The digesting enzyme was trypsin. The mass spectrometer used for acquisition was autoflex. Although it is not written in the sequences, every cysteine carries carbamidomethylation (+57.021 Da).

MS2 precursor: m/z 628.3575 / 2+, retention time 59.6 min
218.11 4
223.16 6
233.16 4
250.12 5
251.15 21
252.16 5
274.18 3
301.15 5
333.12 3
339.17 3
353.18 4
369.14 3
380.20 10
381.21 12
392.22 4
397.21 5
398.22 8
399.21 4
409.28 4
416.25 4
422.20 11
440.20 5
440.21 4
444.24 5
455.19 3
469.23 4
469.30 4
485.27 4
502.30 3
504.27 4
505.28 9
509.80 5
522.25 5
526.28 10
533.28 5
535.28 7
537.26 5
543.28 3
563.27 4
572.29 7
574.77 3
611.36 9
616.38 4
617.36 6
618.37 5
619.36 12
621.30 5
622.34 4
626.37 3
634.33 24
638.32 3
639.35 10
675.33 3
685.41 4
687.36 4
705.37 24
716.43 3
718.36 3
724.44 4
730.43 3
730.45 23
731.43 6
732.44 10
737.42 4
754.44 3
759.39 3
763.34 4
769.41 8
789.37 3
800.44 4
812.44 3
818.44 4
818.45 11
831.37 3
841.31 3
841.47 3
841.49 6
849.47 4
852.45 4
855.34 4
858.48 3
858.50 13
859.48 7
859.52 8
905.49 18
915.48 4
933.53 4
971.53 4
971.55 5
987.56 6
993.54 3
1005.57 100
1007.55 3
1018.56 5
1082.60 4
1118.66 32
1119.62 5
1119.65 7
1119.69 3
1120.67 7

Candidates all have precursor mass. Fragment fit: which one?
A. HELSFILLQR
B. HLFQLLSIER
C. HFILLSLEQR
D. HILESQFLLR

Answer B: HLFQLLSIER. Matched b and y ions per candidate: 1 for A, 9 for B, 3 for C and 2 for D.

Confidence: high, 99%
What each peak is:
  504.27 y4
  617.36 y5
  730.45 y6
  858.50 y7
  1005.57 y8
  1118.66 y9
  398.22 b3
  526.28 b4
  639.35 b5
  841.47 y7-NH3
  987.56 y8-H2O
  380.20 b3-H2O
  622.34 b5-NH3
  223.16 a2
  611.36 a5
  619.36 p-H2O++
  502.30 int. LFQL